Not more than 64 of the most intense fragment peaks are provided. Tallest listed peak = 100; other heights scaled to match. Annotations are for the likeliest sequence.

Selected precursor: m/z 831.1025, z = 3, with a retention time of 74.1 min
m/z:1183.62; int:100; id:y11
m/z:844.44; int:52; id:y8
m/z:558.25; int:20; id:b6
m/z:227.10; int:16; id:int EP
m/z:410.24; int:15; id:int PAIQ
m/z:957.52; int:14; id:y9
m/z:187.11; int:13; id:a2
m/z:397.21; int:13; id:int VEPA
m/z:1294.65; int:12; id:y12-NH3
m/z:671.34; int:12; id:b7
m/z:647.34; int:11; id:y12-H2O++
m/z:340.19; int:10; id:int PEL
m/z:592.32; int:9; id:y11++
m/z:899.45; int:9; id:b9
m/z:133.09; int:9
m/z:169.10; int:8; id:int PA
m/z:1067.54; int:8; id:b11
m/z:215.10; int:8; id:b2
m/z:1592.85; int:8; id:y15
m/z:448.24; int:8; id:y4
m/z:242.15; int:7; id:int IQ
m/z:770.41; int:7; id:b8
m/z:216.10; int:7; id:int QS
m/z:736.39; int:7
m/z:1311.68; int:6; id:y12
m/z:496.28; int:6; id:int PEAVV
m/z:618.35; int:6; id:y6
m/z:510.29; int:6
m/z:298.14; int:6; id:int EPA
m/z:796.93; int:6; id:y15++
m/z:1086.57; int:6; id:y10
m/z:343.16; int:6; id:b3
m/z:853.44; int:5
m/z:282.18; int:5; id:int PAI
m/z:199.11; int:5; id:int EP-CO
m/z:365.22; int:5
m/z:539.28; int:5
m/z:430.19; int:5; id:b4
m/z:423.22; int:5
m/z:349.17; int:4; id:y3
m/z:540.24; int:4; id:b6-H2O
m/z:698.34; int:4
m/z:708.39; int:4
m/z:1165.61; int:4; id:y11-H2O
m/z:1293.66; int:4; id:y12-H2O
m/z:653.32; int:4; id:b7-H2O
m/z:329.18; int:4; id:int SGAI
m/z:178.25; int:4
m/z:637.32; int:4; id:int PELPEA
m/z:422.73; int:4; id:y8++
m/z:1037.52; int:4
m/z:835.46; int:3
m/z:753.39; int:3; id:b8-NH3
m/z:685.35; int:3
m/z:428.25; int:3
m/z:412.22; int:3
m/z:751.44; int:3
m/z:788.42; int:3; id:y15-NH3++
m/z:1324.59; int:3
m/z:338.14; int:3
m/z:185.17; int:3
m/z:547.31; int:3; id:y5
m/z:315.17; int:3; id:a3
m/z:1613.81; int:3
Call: DVQSGAIVEPAIQPELPEAVVSDK
Estimated confidence: 0.50
Other possibilities: DVQSGAIVEPALQPELPEAVVSDK (confidence 0.50)

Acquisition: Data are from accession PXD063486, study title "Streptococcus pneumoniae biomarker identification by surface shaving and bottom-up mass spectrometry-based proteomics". The sample was prepared from Streptococcus pneumoniae. Experimental condition: strain: CCUG 17113; material: intact cells (surface-shaved peptides); medium: Columbia agar with 5% horse blood; time: 18 h (stationary phase); extract: trypsin surface shaving; method: Orbitrap Fusion Lumos, DDA. The proteins were cleaved with trypsin.